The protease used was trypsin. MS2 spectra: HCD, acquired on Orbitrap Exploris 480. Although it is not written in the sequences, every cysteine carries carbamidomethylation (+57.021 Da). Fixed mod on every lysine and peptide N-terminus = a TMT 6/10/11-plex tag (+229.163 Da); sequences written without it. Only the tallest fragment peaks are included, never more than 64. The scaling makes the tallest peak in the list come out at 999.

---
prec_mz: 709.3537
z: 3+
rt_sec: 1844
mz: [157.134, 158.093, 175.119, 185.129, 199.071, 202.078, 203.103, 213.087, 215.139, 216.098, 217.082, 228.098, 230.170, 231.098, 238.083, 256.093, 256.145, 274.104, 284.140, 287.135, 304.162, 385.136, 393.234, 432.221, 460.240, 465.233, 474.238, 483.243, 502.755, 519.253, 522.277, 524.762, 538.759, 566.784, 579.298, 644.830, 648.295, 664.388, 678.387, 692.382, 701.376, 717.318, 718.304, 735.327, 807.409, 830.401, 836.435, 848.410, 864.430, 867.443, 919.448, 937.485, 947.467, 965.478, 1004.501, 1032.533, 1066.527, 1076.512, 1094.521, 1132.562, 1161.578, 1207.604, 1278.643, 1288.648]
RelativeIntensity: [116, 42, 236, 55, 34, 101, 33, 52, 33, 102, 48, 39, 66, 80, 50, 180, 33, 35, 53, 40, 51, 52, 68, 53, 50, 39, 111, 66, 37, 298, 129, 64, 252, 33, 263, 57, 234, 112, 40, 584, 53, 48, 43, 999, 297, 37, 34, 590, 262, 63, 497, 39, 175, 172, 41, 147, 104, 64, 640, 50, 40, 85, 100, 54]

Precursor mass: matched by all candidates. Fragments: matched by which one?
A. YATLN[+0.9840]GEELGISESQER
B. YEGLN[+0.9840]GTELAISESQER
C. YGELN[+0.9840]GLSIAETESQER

The answer is YEGLN[+0.9840]GTELAISESQER, option B. Tally of matched b and y ions: 9 for A, 20 for B and 10 for C.

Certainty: 0.99
Peak assignments:
ion	m/z
int LA-CO	157.134
y1-NH3	158.093
y1	175.119
int LA	185.129
int SE-H2O	199.071
int TE-CO	203.103
int TE-H2O	213.087
int SQ	216.098
int SE	217.082
cleaved tag	230.170
int TE	231.098
int N[+0.9840]GT-H2O	256.093
int N[+0.9840]GT	274.104
y2-NH3	287.135
y2	304.162
b1	393.234
y3	432.221
y4	519.253
b2	522.277
b3	579.298
y5	648.295
a4	664.388
b4	692.382
y6-H2O	717.318
y6-NH3	718.304
y6	735.327
b5	807.409
y7-H2O	830.401
a6	836.435
y7	848.410
b6	864.430
y8	919.448
a7	937.485
b7-H2O	947.467
b7	965.478
y9	1032.533
a8	1066.527
b8-H2O	1076.512
b8	1094.521
y10	1161.578
b9	1207.604
b10	1278.643